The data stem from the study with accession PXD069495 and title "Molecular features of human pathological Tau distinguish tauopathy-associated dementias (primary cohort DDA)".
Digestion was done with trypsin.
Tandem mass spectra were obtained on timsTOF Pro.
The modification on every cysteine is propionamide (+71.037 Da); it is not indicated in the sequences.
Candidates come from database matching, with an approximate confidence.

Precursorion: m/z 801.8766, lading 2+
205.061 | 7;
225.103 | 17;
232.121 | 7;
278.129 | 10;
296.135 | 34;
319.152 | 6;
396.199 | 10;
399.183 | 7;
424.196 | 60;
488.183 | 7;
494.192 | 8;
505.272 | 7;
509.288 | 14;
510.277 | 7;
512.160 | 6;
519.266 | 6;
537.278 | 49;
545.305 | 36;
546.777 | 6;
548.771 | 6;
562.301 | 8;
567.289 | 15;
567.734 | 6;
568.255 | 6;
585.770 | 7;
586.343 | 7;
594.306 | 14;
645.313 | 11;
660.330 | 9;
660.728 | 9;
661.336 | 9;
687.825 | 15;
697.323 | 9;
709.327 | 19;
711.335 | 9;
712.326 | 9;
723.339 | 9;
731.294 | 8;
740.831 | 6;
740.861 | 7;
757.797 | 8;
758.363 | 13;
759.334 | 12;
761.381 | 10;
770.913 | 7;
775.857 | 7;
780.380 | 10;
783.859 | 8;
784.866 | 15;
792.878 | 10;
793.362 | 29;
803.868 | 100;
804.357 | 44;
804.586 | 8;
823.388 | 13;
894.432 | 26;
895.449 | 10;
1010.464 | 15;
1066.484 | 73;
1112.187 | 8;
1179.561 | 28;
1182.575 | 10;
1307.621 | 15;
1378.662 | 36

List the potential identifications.
SHAQLGDAYDQEIR (99%)

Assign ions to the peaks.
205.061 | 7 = unassigned;
225.103 | 17 = unassigned;
232.121 | 7 = unassigned;
278.129 | 10 = unassigned;
296.135 | 34 = b3;
319.152 | 6 = unassigned;
396.199 | 10 = a4;
399.183 | 7 = unassigned;
424.196 | 60 = b4;
488.183 | 7 = unassigned;
494.192 | 8 = unassigned;
505.272 | 7 = unassigned;
509.288 | 14 = unassigned;
510.277 | 7 = unassigned;
512.160 | 6 = unassigned;
519.266 | 6 = b5-H2O;
537.278 | 49 = b5;
545.305 | 36 = y4;
546.777 | 6 = unassigned;
548.771 | 6 = unassigned;
562.301 | 8 = unassigned;
567.289 | 15 = unassigned;
567.734 | 6 = unassigned;
568.255 | 6 = unassigned;
585.770 | 7 = unassigned;
586.343 | 7 = unassigned;
594.306 | 14 = unassigned;
645.313 | 11 = y11-H2O++;
660.330 | 9 = y5;
660.728 | 9 = unassigned;
661.336 | 9 = unassigned;
687.825 | 15 = unassigned;
697.323 | 9 = unassigned;
709.327 | 19 = b7;
711.335 | 9 = unassigned;
712.326 | 9 = unassigned;
723.339 | 9 = unassigned;
731.294 | 8 = unassigned;
740.831 | 6 = unassigned;
740.861 | 7 = unassigned;
757.797 | 8 = unassigned;
758.363 | 13 = y13++;
759.334 | 12 = unassigned;
761.381 | 10 = unassigned;
770.913 | 7 = unassigned;
775.857 | 7 = unassigned;
780.380 | 10 = unassigned;
783.859 | 8 = unassigned;
784.866 | 15 = unassigned;
792.878 | 10 = prec-H2O++;
793.362 | 29 = prec-NH3++;
803.868 | 100 = unassigned;
804.357 | 44 = unassigned;
804.586 | 8 = unassigned;
823.388 | 13 = y6;
894.432 | 26 = y7;
895.449 | 10 = unassigned;
1010.464 | 15 = unassigned;
1066.484 | 73 = y9;
1112.187 | 8 = unassigned;
1179.561 | 28 = y10;
1182.575 | 10 = unassigned;
1307.621 | 15 = y11;
1378.662 | 36 = y12

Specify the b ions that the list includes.
b3, b4, b5 and b7.

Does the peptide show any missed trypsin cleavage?
Count: 0.

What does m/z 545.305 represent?
The peak at m/z 545.305 belongs to y4, i.e. the last 4 residues (QEIR), charge 1+.

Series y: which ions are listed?
y4, y5, y6, y7, y9, y10, y11, y12 and y13.